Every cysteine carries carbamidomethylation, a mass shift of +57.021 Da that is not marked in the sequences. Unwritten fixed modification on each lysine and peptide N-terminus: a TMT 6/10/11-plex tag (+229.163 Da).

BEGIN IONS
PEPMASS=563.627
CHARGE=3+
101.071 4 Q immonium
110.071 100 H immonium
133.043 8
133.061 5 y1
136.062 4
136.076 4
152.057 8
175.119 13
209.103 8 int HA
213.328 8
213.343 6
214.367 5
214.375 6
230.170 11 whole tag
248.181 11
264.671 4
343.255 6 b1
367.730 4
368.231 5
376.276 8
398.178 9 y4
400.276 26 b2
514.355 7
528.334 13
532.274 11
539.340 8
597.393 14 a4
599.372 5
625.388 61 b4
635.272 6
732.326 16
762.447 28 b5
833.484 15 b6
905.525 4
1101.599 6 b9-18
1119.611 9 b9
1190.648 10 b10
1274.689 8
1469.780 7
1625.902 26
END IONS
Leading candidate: IGPQHAATNATHAGN
Estimated probability: 99%
Formula: C68[13C]4H114N23[15N]O23
Calculated monoisotopic mass: 1687.8593 Da
Explained intensity: 61%
Cleavages seen: 9 of 14
Protein match: Ras-related protein Rab-2A (RAB2A, P61019)
Position in protein: 187-201
Measured neutral mass: 1687.859 Da

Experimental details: The biological material was derived from Homo sapiens. Recorded for this sample: material: esophageal biopsy; multiplexed: Barrett's esophagus, paired adjacent normal and non-Barrett's control biopsies. Peptides were produced with trypsin as the protease. Mass spectrometer used: Q Exactive HF-X. The peak lists were processed by MaxQuant, which moves fragments of known charge to their 1+ m/z.